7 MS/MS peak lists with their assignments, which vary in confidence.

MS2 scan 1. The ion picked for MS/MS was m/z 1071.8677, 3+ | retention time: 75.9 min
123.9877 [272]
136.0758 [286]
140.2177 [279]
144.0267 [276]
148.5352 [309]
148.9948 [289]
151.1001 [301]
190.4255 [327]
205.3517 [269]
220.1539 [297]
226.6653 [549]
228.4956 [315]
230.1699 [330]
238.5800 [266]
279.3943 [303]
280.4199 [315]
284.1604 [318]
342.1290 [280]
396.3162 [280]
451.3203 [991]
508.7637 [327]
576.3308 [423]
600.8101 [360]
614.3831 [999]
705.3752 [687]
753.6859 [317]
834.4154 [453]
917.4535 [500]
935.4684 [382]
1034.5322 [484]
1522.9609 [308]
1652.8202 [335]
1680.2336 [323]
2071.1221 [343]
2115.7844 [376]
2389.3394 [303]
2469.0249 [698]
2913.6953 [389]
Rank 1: [+304.2071]-GDVEETVTTIEIDEETYEEIYK[+304.2071]
Estimated confidence: high
Share of listed intensity explained: 35% | Species: Homo sapiens | Precursor neutral mass: 3212.581 Da
Peak labels:
123.9877 [272] [?]
136.0758 [286] [imm Y]
140.2177 [279] [?]
144.0267 [276] [?]
148.5352 [309] [?]
148.9948 [289] [?]
151.1001 [301] [?]
190.4255 [327] [?]
205.3517 [269] [?]
220.1539 [297] [?]
226.6653 [549] [?]
228.4956 [315] [?]
230.1699 [330] [?]
238.5800 [266] [?]
279.3943 [303] [?]
280.4199 [315] [?]
284.1604 [318] [?]
342.1290 [280] [?]
396.3162 [280] [?]
451.3203 [991] [y1]
508.7637 [327] [?]
576.3308 [423] [b3]
600.8101 [360] [?]
614.3831 [999] [y2]
705.3752 [687] [b4]
753.6859 [317] [?]
834.4154 [453] [b5]
917.4535 [500] [b6-H2O]
935.4684 [382] [b6]
1034.5322 [484] [b7]
1522.9609 [308] [?]
1652.8202 [335] [?]
1680.2336 [323] [?]
2071.1221 [343] [?]
2115.7844 [376] [?]
2389.3394 [303] [?]
2469.0249 [698] [?]
2913.6953 [389] [?]

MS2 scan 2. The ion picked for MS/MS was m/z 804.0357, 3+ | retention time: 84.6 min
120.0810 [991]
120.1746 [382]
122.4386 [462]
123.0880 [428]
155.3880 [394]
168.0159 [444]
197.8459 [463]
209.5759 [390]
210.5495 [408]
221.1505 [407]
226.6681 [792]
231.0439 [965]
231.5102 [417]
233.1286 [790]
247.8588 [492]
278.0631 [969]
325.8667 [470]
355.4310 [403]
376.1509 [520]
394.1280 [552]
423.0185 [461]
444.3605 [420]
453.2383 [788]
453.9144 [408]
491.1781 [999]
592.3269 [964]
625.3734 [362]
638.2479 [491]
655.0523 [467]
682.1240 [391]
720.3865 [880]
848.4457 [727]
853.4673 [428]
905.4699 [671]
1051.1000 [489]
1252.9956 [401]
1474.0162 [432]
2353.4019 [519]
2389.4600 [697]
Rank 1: [+304.2071]-DTAQQGVVNFPYDDFIQC[+45.9877]
Estimated confidence: high
Share of listed intensity explained: 37% | Species: Homo sapiens | Precursor neutral mass: 2409.085 Da
Peak labels:
120.0810 [991] [imm F]
120.1746 [382] [?]
122.4386 [462] [?]
123.0880 [428] [?]
155.3880 [394] [?]
168.0159 [444] [y1]
197.8459 [463] [?]
209.5759 [390] [?]
210.5495 [408] [?]
221.1505 [407] [?]
226.6681 [792] [?]
231.0439 [965] [?]
231.5102 [417] [?]
233.1286 [790] [?]
247.8588 [492] [?]
278.0631 [969] [y2-H2O]
325.8667 [470] [?]
355.4310 [403] [?]
376.1509 [520] [internal PYD]
394.1280 [552] [internal YDD]
423.0185 [461] [?]
444.3605 [420] [?]
453.2383 [788] [?]
453.9144 [408] [?]
491.1781 [999] [internal PYDD]
592.3269 [964] [b3]
625.3734 [362] [?]
638.2479 [491] [internal PYDDF]
655.0523 [467] [?]
682.1240 [391] [?]
720.3865 [880] [b4]
848.4457 [727] [b5]
853.4673 [428] [?]
905.4699 [671] [b6]
1051.1000 [489] [?]
1252.9956 [401] [?]
1474.0162 [432] [?]
2353.4019 [519] [?]
2389.4600 [697] [?]

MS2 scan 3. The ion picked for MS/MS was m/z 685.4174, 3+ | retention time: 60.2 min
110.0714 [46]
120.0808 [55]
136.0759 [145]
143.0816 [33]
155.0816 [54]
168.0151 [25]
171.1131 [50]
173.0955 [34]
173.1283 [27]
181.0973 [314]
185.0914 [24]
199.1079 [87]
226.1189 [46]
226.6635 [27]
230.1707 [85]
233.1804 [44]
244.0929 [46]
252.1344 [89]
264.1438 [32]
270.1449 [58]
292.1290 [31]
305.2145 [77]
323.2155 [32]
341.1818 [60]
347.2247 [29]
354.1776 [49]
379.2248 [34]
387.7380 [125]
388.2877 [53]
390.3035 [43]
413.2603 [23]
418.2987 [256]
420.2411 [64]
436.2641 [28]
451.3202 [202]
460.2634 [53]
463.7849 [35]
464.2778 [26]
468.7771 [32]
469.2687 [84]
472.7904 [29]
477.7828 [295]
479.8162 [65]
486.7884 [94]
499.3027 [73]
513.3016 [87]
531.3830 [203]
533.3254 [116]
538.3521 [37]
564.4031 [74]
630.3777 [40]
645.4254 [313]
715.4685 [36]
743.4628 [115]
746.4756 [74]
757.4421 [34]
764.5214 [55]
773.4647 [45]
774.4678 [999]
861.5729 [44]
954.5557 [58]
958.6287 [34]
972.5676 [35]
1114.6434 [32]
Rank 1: [+304.2071]-DIPLPGAQPPSILK[+304.2071]
Estimated confidence: high
Share of listed intensity explained: 16% | Species: Homo sapiens | Precursor neutral mass: 2053.230 Da
Peak labels:
110.0714 [46] [?]
120.0808 [55] [?]
136.0759 [145] [?]
143.0816 [33] [?]
155.0816 [54] [?]
168.0151 [25] [?]
171.1131 [50] [?]
173.0955 [34] [?]
173.1283 [27] [?]
181.0973 [314] [?]
185.0914 [24] [?]
199.1079 [87] [?]
226.1189 [46] [?]
226.6635 [27] [?]
230.1707 [85] [?]
233.1804 [44] [?]
244.0929 [46] [?]
252.1344 [89] [?]
264.1438 [32] [?]
270.1449 [58] [?]
292.1290 [31] [?]
305.2145 [77] [tag ion]
323.2155 [32] [?]
341.1818 [60] [?]
347.2247 [29] [?]
354.1776 [49] [?]
379.2248 [34] [?]
387.7380 [125] [?]
388.2877 [53] [?]
390.3035 [43] [?]
413.2603 [23] [?]
418.2987 [256] [?]
420.2411 [64] [b1]
436.2641 [28] [?]
451.3202 [202] [y1]
460.2634 [53] [?]
463.7849 [35] [?]
464.2778 [26] [?]
468.7771 [32] [?]
469.2687 [84] [?]
472.7904 [29] [?]
477.7828 [295] [?]
479.8162 [65] [y6^2]
486.7884 [94] [?]
499.3027 [73] [?]
513.3016 [87] [?]
531.3830 [203] [?]
533.3254 [116] [b2]
538.3521 [37] [?]
564.4031 [74] [y2]
630.3777 [40] [b3]
645.4254 [313] [?]
715.4685 [36] [a4]
743.4628 [115] [b4]
746.4756 [74] [?]
757.4421 [34] [?]
764.5214 [55] [y4]
773.4647 [45] [?]
774.4678 [999] [?]
861.5729 [44] [y5]
954.5557 [58] [?]
958.6287 [34] [y6]
972.5676 [35] [?]
1114.6434 [32] [?]

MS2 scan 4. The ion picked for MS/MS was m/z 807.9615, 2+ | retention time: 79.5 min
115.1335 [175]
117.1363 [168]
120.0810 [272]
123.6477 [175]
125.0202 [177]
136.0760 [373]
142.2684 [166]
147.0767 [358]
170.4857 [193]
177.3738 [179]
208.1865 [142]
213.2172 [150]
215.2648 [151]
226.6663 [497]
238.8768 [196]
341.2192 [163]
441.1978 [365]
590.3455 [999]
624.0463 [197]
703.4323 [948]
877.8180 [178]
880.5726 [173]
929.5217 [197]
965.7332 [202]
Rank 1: [+304.2071]-GLDIPEVDLVIQ
Estimated confidence: low
Precursor neutral mass: 1613.908 Da
Peak labels:
115.1335 [175] [?]
117.1363 [168] [?]
120.0810 [272] [?]
123.6477 [175] [?]
125.0202 [177] [?]
136.0760 [373] [?]
142.2684 [166] [?]
147.0767 [358] [y1]
170.4857 [193] [?]
177.3738 [179] [?]
208.1865 [142] [?]
213.2172 [150] [?]
215.2648 [151] [?]
226.6663 [497] [?]
238.8768 [196] [?]
341.2192 [163] [y3-H2O]
441.1978 [365] [internal PEVD]
590.3455 [999] [b3]
624.0463 [197] [?]
703.4323 [948] [b4]
877.8180 [178] [?]
880.5726 [173] [?]
929.5217 [197] [b6]
965.7332 [202] [?]

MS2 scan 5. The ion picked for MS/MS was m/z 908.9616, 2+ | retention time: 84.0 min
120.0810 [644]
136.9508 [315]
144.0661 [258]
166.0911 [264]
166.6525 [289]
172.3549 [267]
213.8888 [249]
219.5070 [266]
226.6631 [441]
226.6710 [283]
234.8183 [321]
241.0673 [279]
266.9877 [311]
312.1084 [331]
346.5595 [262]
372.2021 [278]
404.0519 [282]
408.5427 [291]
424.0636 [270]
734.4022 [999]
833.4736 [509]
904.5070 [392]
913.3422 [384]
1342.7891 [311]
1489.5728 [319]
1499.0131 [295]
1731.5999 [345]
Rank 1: [+304.2071]-SLGGDVASDGDFLIF
Estimated confidence: low
Precursor neutral mass: 1815.909 Da
Peak labels:
120.0810 [644] [imm F]
136.9508 [315] [?]
144.0661 [258] [?]
166.0911 [264] [?]
166.6525 [289] [?]
172.3549 [267] [?]
213.8888 [249] [?]
219.5070 [266] [?]
226.6631 [441] [?]
226.6710 [283] [?]
234.8183 [321] [?]
241.0673 [279] [?]
266.9877 [311] [?]
312.1084 [331] [?]
346.5595 [262] [?]
372.2021 [278] [?]
404.0519 [282] [?]
408.5427 [291] [?]
424.0636 [270] [?]
734.4022 [999] [b5]
833.4736 [509] [b6]
904.5070 [392] [b7]
913.3422 [384] [?]
1342.7891 [311] [?]
1489.5728 [319] [?]
1499.0131 [295] [?]
1731.5999 [345] [?]

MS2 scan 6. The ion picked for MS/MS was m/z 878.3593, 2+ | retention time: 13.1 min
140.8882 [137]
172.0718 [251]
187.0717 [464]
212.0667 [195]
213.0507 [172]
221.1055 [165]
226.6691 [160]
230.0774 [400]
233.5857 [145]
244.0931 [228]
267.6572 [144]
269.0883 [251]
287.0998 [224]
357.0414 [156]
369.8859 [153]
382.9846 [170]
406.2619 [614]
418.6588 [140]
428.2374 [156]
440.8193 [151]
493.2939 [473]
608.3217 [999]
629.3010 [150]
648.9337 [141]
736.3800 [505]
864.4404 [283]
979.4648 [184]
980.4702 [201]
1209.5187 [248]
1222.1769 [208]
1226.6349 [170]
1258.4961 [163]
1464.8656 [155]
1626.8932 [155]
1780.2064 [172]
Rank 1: [+304.2071]-TSDQQDDDGGEGNN
Estimated confidence: very high
Share of listed intensity explained: 58% | Species: Homo sapiens | Precursor neutral mass: 1754.704 Da
Peak labels:
140.8882 [137] [?]
172.0718 [251] [internal GN]
187.0717 [464] [internal GE]
212.0667 [195] [?]
213.0507 [172] [?]
221.1055 [165] [?]
226.6691 [160] [?]
230.0774 [400] [y2-NH3]
233.5857 [145] [?]
244.0931 [228] [internal DQ]
267.6572 [144] [?]
269.0883 [251] [?]
287.0998 [224] [y3-NH3]
357.0414 [156] [?]
369.8859 [153] [?]
382.9846 [170] [?]
406.2619 [614] [b1]
418.6588 [140] [?]
428.2374 [156] [?]
440.8193 [151] [?]
493.2939 [473] [b2]
608.3217 [999] [b3]
629.3010 [150] [?]
648.9337 [141] [?]
736.3800 [505] [b4]
864.4404 [283] [b5]
979.4648 [184] [b6]
980.4702 [201] [b6+i]
1209.5187 [248] [b8]
1222.1769 [208] [?]
1226.6349 [170] [?]
1258.4961 [163] [?]
1464.8656 [155] [?]
1626.8932 [155] [?]
1780.2064 [172] [?]

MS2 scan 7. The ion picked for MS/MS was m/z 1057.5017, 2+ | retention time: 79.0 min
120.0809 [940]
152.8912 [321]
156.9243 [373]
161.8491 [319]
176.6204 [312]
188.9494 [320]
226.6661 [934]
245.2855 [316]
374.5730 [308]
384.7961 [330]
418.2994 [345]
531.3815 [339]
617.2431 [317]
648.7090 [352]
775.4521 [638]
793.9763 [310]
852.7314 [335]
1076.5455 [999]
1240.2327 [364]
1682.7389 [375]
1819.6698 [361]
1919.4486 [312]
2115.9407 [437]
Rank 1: [+304.2071]-LLEDGEDFNLGDALDSS
Estimated confidence: moderate
Precursor neutral mass: 2112.989 Da
Peak labels:
120.0809 [940] [imm F]
152.8912 [321] [?]
156.9243 [373] [?]
161.8491 [319] [?]
176.6204 [312] [?]
188.9494 [320] [?]
226.6661 [934] [?]
245.2855 [316] [?]
374.5730 [308] [?]
384.7961 [330] [?]
418.2994 [345] [b1]
531.3815 [339] [b2]
617.2431 [317] [?]
648.7090 [352] [?]
775.4521 [638] [b4]
793.9763 [310] [?]
852.7314 [335] [?]
1076.5455 [999] [b7]
1240.2327 [364] [?]
1682.7389 [375] [?]
1819.6698 [361] [?]
1919.4486 [312] [?]
2115.9407 [437] [?]

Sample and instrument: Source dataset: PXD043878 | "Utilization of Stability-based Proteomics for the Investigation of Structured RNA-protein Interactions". Species of origin: Homo sapiens. The sample: strain: LNCaP; material: nuclear lysate. Enzyme used for proteolysis: trypsin. Mass spectrometer Orbitrap Exploris 480, fragmentation HCD.